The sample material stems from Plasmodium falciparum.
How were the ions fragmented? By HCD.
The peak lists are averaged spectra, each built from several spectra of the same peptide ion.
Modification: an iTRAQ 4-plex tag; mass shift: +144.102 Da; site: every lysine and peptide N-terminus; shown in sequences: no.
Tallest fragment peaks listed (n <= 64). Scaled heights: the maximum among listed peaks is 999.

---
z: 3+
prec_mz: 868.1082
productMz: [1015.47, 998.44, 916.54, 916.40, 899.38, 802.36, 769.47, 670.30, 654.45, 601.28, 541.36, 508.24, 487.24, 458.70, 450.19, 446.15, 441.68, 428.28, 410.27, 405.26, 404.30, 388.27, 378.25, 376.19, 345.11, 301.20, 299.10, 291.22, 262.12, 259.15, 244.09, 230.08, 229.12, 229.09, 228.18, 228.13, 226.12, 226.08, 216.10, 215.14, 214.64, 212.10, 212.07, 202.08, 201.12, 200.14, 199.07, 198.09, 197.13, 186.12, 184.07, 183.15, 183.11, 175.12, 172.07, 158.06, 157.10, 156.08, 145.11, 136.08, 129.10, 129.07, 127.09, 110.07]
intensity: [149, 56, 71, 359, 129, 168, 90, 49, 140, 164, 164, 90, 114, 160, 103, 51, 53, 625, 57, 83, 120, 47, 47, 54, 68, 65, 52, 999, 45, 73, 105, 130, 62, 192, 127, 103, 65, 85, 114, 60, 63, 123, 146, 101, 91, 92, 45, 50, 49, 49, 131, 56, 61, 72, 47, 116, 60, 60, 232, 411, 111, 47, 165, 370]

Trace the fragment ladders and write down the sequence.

From precursor m/z 868.1082 and charge 3+, the neutral mass comes to 2601.303 Da.

y ladder as read from the C-terminus, with water plus a proton (19.018) as the base:
y1 291.22: +272.20 = K(+144.10)
y2 428.28: +137.06 = H
y3 541.36: +113.08 = L/I
y4 654.45: +113.09 = L/I
y5 769.47: +115.02 = D
y6 916.54: +147.07 = F
Mass difference, last y ion to MH+: 1685.77 = residues not identified by this step

Take a proton (1.007) as the start and read the b series from the N-terminus:
b1 259.15: +258.14 = N with the terminal +144.10
b3 487.24: +228.09 = perhaps M + P, or N + N (order unknown)
b4 601.28: +114.04 = N
b6 802.36: +201.08 = perhaps N + S (order unknown)
b7 916.40: +114.04 = N
b8 1015.47: +99.07 = V

Across the two ladders, b 1015.47 to the complement of y 916.54: 671.31 = residues not identified by this step

The steps fix N{228.09}N{201.08}NV{671.31}FDLLHK, where a mass stands for residues that they leave open. Any L could be I.

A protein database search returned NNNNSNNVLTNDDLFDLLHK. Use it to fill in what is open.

228.09 Da is NN, whose residues add up to 228.086.
201.08 Da is SN, whose residues add up to 201.075.
671.31 Da is LTNDDL, whose residues add up to 671.313.
Its calculated mass is 2601.303 Da, and the precursor gives 2601.303.

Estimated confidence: confident, 99%
Matched peaks:
y1 291.22
y2 428.28
y2++ 214.64
y3 541.36
y4 654.45
y5 769.47
y6 916.54
b1 259.15
b3 487.24
b4 601.28
b6 802.36
b7 916.40
b8 1015.47
y2-H2O 410.27
b5-H2O 670.30
b7-NH3 899.38
b8-NH3 998.44
NS-H2O internal 184.07
LT-H2O internal 197.13
TN-H2O internal 198.09
DL-CO internal 201.12
NS internal 202.08
LT internal 215.14
TN internal 216.10
NN internal 229.09
DL internal 229.12
ND internal 230.08
NDD internal 345.11
DLF internal 376.19
TNDD internal 446.15
Imm-H 110.07
tag ion 145.11